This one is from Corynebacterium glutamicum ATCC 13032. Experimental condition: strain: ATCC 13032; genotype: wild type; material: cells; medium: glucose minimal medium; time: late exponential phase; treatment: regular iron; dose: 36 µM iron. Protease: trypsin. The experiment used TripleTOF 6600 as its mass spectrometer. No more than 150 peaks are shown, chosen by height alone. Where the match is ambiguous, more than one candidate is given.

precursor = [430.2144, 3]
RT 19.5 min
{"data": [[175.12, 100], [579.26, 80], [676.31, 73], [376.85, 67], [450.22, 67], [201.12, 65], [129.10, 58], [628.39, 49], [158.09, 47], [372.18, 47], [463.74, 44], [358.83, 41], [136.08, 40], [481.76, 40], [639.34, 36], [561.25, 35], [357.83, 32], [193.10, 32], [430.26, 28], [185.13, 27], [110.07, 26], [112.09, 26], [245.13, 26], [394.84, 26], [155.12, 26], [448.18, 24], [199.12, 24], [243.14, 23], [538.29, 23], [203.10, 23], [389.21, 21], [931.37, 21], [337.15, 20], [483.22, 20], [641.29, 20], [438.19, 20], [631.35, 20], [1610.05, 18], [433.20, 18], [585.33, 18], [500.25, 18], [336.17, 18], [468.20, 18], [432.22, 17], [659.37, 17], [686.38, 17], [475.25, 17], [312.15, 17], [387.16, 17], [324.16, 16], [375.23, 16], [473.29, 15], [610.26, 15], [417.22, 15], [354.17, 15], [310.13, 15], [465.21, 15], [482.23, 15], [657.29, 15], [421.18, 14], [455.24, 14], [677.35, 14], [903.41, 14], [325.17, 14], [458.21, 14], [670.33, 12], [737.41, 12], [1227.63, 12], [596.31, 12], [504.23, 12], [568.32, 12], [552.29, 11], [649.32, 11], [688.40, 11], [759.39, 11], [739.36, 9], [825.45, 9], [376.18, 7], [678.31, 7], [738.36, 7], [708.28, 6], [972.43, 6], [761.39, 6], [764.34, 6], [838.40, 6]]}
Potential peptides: {"KNEQLPEGMSR": 0.99}
Chemical formula: C52H89N17O19S; Monoisotopic mass: 1287.6241 Da; Explained intensity: 29%; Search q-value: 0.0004; Taxon: Corynebacterium glutamicum; Observed mass: 1287.621 Da; Residues the ladder does not order: K1-N2, G8-S10
Peak identities:
112.09	immonium R-NH3
158.09	y(1)-NH3
175.12	y(1)
243.14	b(2)
245.13	y(2)-NH3
372.18	b(3)
450.22	y(4)
482.23	b(4)-H2O
483.22	b(4)-NH3
500.25	b(4)
561.25	y(5)-H2O
579.26	y(5)
596.31	b(5)-NH3
676.31	y(6)